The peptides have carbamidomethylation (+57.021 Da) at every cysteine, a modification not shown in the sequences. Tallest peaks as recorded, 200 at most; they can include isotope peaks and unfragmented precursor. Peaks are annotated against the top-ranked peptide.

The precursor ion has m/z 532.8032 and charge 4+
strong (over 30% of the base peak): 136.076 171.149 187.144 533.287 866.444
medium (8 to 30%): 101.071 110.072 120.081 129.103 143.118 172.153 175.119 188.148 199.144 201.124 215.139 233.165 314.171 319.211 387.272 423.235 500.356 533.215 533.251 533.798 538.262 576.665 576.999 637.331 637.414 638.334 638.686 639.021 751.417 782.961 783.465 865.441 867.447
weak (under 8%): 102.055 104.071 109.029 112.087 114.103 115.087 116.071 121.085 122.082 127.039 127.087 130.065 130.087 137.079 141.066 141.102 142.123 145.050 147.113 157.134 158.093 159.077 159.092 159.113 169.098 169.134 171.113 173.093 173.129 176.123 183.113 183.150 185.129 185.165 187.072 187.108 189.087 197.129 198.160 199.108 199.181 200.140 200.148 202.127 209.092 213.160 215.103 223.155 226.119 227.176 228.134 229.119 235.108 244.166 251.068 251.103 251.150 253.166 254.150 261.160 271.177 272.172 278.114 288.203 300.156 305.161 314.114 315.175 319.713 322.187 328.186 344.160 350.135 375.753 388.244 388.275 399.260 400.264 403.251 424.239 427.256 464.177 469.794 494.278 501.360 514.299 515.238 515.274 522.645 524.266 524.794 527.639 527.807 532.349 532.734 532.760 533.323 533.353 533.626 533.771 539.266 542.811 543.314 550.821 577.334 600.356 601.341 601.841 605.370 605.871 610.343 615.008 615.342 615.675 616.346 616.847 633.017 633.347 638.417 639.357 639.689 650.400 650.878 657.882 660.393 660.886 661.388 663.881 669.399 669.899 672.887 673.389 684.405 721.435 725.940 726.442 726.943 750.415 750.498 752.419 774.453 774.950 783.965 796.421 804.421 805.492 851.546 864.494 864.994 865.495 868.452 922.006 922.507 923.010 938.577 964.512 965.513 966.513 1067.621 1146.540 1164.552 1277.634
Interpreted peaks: 187.144 is a2, 136.076 is imm Y, 110.072 is imm H, 175.119 is y1, 500.356 is y4, 637.414 is y5, 215.139 is b2, 639.021 is y16+++ iso1, 319.211 is y5++, 638.686 is y16+++, 101.071 is imm Q, 576.999 is y14+++ iso1, 387.272 is y3, 188.148 is a2 iso1, 783.465 is y13++ iso1, 576.665 is y14+++, 782.961 is y13++, 639.357 is y16+++ iso2, 864.994 is y14++ iso1, 615.342 is y15+++ iso1, 615.008 is y15+++, 725.940 is y12++, 864.494 is y14++, 288.203 is y2, 726.442 is y12++ iso1, 922.507 is y15++ iso1, 319.713 is y5++ iso1, 605.370 is y10++, 577.334 is y14+++ iso2, 660.886 is y11-NH3++, 501.360 is y4 iso1, 638.417 is y5 iso1, 783.965 is y13++ iso2, 102.055 is imm E, 158.093 is y1-NH3, 922.006 is y15++, 639.689 is y16+++ iso3, 669.899 is y11++ iso1, 750.498 is y6, 669.399 is y11++, 464.177 is internal-ADYN, 605.871 is y10++ iso1, 938.577 is y8, 197.129 is b2-H2O, 660.393 is y11-H2O++, 375.753 is y6++, 137.079 is imm Y iso1, 865.495 is y14++ iso2, 271.177 is y2-NH3, 469.794 is y8++, 923.010 is y15++ iso2, 1067.621 is y9, 615.675 is y15+++ iso2, 851.546 is y7, 726.943 is y12++ iso2, 176.123 is y1 iso1, 1277.634 is b11, 661.388 is y11-NH3++ iso1, 350.135 is internal-ADY, 112.087 is imm R-NH3, 774.453 is y13-NH3++, 774.950 is y13-NH3++ iso1, 388.275 is y3 iso1, 300.156 is internal-LAD
Rank 1: TLADYNIQK(+14.02)ESTLHLVLR (low); TLADYNIQK(+14.02)ESTIHLVLR (low); TLADYNIQKE(+14.02)STLHLVLR (very low)
Observed mass: 2127.184 Da

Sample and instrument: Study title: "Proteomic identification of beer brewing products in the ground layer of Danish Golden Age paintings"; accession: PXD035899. Experimental condition: material: painting ground layer (canvas). The digest was prepared with trypsin. Fragmentation: HCD; instrument: Q Exactive HF.